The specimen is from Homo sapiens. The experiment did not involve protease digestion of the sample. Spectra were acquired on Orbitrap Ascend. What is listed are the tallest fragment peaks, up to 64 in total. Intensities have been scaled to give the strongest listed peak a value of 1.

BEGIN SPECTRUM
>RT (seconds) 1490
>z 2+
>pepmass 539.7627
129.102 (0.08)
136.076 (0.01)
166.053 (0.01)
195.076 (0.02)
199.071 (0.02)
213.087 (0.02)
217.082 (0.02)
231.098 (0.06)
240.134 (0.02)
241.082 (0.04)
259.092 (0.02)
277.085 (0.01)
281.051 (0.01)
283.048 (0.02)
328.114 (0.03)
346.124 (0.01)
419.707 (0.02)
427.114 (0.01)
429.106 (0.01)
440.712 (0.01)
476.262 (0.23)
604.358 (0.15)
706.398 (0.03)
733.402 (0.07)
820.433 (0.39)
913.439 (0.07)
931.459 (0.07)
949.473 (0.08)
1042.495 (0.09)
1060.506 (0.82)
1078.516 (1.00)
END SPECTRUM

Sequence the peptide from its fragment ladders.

Since the precursor at m/z 539.7627 has charge 2+, its neutral mass is 1077.511 Da.

y series, C-terminal end first, starting from the mass of water plus a proton (19.018):
y ion 476.262: +457.244 = a stretch that the mass alone does not identify
y ion 604.358: +128.096 = K
y ion 733.402: +129.044 = E
y ion 820.433: +87.031 = S
y ion 949.473: +129.040 = E
Mass difference, last y ion to MH+: 129.05 = E

b series, read from the N-terminus, beginning at a proton (1.007):
b2 259.092: +258.085 = tentatively E + E
b3 346.124: +87.032 = S
b ion 913.439: +567.315 = a stretch that the mass alone does not identify
Delta mass, final b ion to full peptide (MH+ minus water): 147.07 = F

Across the two ladders, b 913.439 to the complement of y 476.262: 310.18 = a stretch that the mass alone does not identify

These singly charged ions give only part of the sequence: EESEK<310.18>F.

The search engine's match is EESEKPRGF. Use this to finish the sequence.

310.18: PRG, 310.175 by calculation
Total: 1077.509 Da calculated, 1077.511 Da from the precursor.

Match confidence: 0.99
Interpreted peaks: 1078.516: prec, 820.433: y7, 476.262: y4, 604.358: y5, 949.473: y8, 913.439: b8, 733.402: y6, 931.459: y8-H2O, 231.098: a2, 241.082: b2-H2O, 328.114: b3-H2O, 259.092: b2, 419.707: b7-H2O++, 346.124: b3